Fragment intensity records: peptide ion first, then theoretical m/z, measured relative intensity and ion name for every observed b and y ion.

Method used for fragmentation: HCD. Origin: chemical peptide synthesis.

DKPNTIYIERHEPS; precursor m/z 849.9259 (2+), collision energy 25
203.103 Th / 10 [y2]
244.129 Th / 3 [b2]
625.305 Th / 4 [y5]
669.357 Th / 5 [b6]
684.357 Th / 3 [b11²⁺]
728.365 Th / 100 [y12²⁺]
748.878 Th / 57 [b12²⁺]
754.348 Th / 3 [y6]
792.412 Th / 28 [y13²⁺]
797.405 Th / 2 [b13²⁺]
867.432 Th / 6 [y7]
1030.495 Th / 17 [y8]
1074.547 Th / 2 [b9]
1143.579 Th / 7 [y9]
1244.627 Th / 2 [y10]
1358.670 Th / 2 [y11]
1455.723 Th / 6 [y12]
1496.749 Th / 4 [b12]

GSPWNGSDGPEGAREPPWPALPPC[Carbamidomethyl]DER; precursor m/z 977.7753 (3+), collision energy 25
175.119 Th / 6 [y1]
242.114 Th / 5 [b3]
304.162 Th / 36 [y2]
387.166 Th / 26 [y6²⁺]
428.193 Th / 8 [b4]
527.753 Th / 32 [y9²⁺]
542.236 Th / 13 [b5]
599.257 Th / 4 [b6]
676.272 Th / 10 [y5]
686.289 Th / 4 [b7]
717.845 Th / 43 [y12²⁺]
773.325 Th / 100 [y6]
801.316 Th / 6 [b8]
846.374 Th / 6 [b17²⁺]
860.417 Th / 10 [y14²⁺]
886.409 Th / 13 [y7]
939.414 Th / 18 [b18²⁺]
957.446 Th / 20 [y8]
988.968 Th / 4 [y17²⁺]
1023.459 Th / 5 [b20²⁺]
1037.494 Th / 16 [y18²⁺]
1054.499 Th / 76 [y9]
1066.005 Th / 42 [y19²⁺]
1080.001 Th / 13 [b21²⁺]
1123.518 Th / 15 [y20²⁺]
1167.034 Th / 12 [y21²⁺]
1195.545 Th / 34 [y22²⁺]
1252.567 Th / 25 [y23²⁺]
1337.631 Th / 11 [y11]
1345.606 Th / 8 [y24²⁺]
1497.635 Th / 8 [b15]

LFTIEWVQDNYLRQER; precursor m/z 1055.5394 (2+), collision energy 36
175.119 Th / 68 [y1]
261.160 Th / 100 [b2]
362.207 Th / 95 [b3]
432.220 Th / 33 [y3]
475.292 Th / 5 [b4]
588.321 Th / 7 [y4]
604.334 Th / 10 [b5]
611.302 Th / 8 [y9²⁺]
753.876 Th / 78 [y11²⁺]
790.413 Th / 6 [b6]
818.397 Th / 6 [y12²⁺]
874.939 Th / 7 [y13²⁺]
889.482 Th / 6 [b7]
925.463 Th / 23 [y14²⁺]
978.512 Th / 75 [y7]
998.997 Th / 18 [y15²⁺]
1221.597 Th / 8 [y9]

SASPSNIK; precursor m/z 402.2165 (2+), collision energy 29
147.113 Th / 21 [y1]
159.076 Th / 100 [b2]
246.108 Th / 15 [b3]
260.197 Th / 8 [y2]
279.666 Th / 72 [y5²⁺]
323.182 Th / 22 [y6²⁺]
343.161 Th / 1 [b4]
358.701 Th / 3 [y7²⁺]
374.240 Th / 12 [y3]
461.272 Th / 39 [y4]
558.325 Th / 98 [y5]
645.357 Th / 98 [y6]
716.394 Th / 8 [y7]

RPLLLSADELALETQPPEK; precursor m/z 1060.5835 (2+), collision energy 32
254.161 Th / 3 [b2]
373.208 Th / 16 [y3]
470.261 Th / 100 [y4]
498.280 Th / 5 [b9²⁺]
554.822 Th / 6 [b10²⁺]
590.340 Th / 13 [b11²⁺]
646.882 Th / 3 [b12²⁺]
699.367 Th / 3 [y6]
828.410 Th / 2 [y7]
866.509 Th / 12 [b8]
874.483 Th / 2 [b16²⁺]
941.494 Th / 2 [y8]
995.552 Th / 9 [b9]
1012.531 Th / 3 [y9]
1108.636 Th / 6 [b10]
1179.673 Th / 14 [b11]
1292.757 Th / 7 [b12]
1421.800 Th / 8 [b13]
1522.848 Th / 4 [b14]
1650.906 Th / 33 [b15]

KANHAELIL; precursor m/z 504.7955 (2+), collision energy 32
132.102 Th / 37 [y1]
226.124 Th / 2 [b4²⁺]
245.186 Th / 16 [y2]
261.643 Th / 2 [b5²⁺]
326.164 Th / 38 [b6²⁺]
382.706 Th / 67 [b7²⁺]
439.248 Th / 9 [b8²⁺]
451.241 Th / 8 [b4]
522.278 Th / 7 [b5]
651.321 Th / 36 [b6]
764.405 Th / 100 [b7]
877.489 Th / 15 [b8]

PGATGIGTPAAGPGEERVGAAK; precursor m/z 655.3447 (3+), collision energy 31
147.113 Th / 3 [y1]
155.081 Th / 6 [b2]
218.150 Th / 1 [y2]
226.119 Th / 9 [b3]
289.187 Th / 1 [y3]
301.193 Th / 1 [y6²⁺]
327.166 Th / 5 [b4]
346.208 Th / 1 [y4]
365.714 Th / 1 [y7²⁺]
384.188 Th / 4 [b5]
430.235 Th / 1 [y8²⁺]
445.277 Th / 1 [y5]
497.272 Th / 5 [b6]
507.272 Th / 8 [y10²⁺]
535.783 Th / 7 [y11²⁺]
554.293 Th / 1 [b7]
571.302 Th / 4 [y12²⁺]
601.378 Th / 1 [y6]
606.820 Th / 1 [y13²⁺]
655.341 Th / 100 [b8]
655.347 Th / 100 [y14²⁺]
705.870 Th / 3 [y15²⁺]
730.421 Th / 1 [y7]
734.381 Th / 15 [y16²⁺]
760.379 Th / 1 [b17²⁺]
790.923 Th / 4 [y17²⁺]
819.434 Th / 10 [y18²⁺]
823.431 Th / 2 [b10]
859.463 Th / 1 [y8]
869.958 Th / 6 [y19²⁺]
873.942 Th / 1 [b20²⁺]
894.468 Th / 2 [b11]
905.476 Th / 3 [y20²⁺]
909.461 Th / 1 [b21²⁺]
916.485 Th / 1 [y9]
933.987 Th / 5 [y21²⁺]
951.489 Th / 1 [b12]
1013.537 Th / 4 [y10]
1070.559 Th / 5 [y11]
1141.596 Th / 2 [y12]
1212.633 Th / 1 [y13]
1309.686 Th / 3 [y14]
1467.755 Th / 1 [y16]

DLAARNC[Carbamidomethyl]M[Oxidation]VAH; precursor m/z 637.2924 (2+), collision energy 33
156.077 Th / 100 [y1]
227.114 Th / 30 [y2]
229.118 Th / 10 [b2]
300.155 Th / 4 [b3]
326.182 Th / 4 [y3]
371.193 Th / 1 [b4]
401.187 Th / 4 [b7²⁺]
452.200 Th / 1 [y7²⁺]
473.218 Th / 1 [y4]
474.705 Th / 7 [b8²⁺]
487.718 Th / 1 [y8²⁺]
523.237 Th / 3 [y9²⁺]
524.239 Th / 2 [b9²⁺]
527.294 Th / 2 [b5]
579.779 Th / 6 [y10²⁺]
641.337 Th / 2 [b6]
801.367 Th / 3 [b7]
903.392 Th / 1 [y7]
948.403 Th / 6 [b8]
974.430 Th / 1 [y8]
1045.467 Th / 1 [y9]
1047.471 Th / 5 [b9]
1118.508 Th / 15 [b10]

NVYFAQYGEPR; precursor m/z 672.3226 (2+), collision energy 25
175.119 Th / 2 [y1]
214.119 Th / 81 [b2]
272.172 Th / 39 [y2]
375.182 Th / 1 [y6²⁺]
377.182 Th / 57 [b3]
401.214 Th / 8 [y3]
410.701 Th / 2 [y7²⁺]
458.236 Th / 27 [y4]
484.235 Th / 3 [y8²⁺]
524.250 Th / 9 [b4]
565.767 Th / 23 [y9²⁺]
595.287 Th / 7 [b5]
615.301 Th / 1 [y10²⁺]
621.299 Th / 30 [y5]
723.346 Th / 3 [b6]
749.358 Th / 31 [y6]
820.395 Th / 64 [y7]
886.409 Th / 4 [b7]
943.431 Th / 1 [b8]
967.463 Th / 71 [y8]
1072.473 Th / 2 [b9]
1130.526 Th / 100 [y9]
1229.595 Th / 1 [y10]